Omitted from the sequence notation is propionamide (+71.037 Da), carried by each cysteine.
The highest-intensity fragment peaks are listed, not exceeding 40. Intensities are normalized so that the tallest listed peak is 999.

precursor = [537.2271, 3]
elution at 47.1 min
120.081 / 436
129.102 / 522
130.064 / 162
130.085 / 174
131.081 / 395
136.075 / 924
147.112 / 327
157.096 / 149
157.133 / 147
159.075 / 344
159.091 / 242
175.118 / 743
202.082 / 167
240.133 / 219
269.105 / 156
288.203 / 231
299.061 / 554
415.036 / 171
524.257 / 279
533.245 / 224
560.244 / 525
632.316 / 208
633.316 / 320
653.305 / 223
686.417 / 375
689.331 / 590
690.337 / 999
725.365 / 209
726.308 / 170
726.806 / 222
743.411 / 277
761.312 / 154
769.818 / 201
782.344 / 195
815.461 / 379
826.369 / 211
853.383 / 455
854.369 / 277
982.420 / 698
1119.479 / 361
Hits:
1. ASSNMHEAEEWYR (prob. 99%)
Elemental formula: C68H96N20O24S; Calculated monoisotopic mass: 1608.6627 Da; Intensity explained: 47%; Organism: Homo sapiens; Neutral mass: 1608.659 Da; Specificity: one end was not made by the enzyme
Peak annotations:
175.118  y1
524.257  y3
653.305  y4
782.344  y5
853.383  y6
982.420  y7
1119.479  y8
560.244  y8²⁺
726.308  y11²⁺
769.818  y12²⁺
159.075  b2
761.312  y12-NH3²⁺
131.081  a2
202.082  int. SN
269.105  int. MH
136.075  immonium Y
159.091  immonium W
726.806  y11²⁺ iso1

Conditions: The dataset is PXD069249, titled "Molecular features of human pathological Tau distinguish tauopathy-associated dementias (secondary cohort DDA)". Sampled organism(s): Homo sapiens. Sample details: material: brain tissue, Brodmann area 39; extract: sarkosyl-insoluble fraction; clinical group: corticobasal degeneration. Cleaved with trypsin. Acquisition details: instrument Q Exactive HF, fragmentation HCD.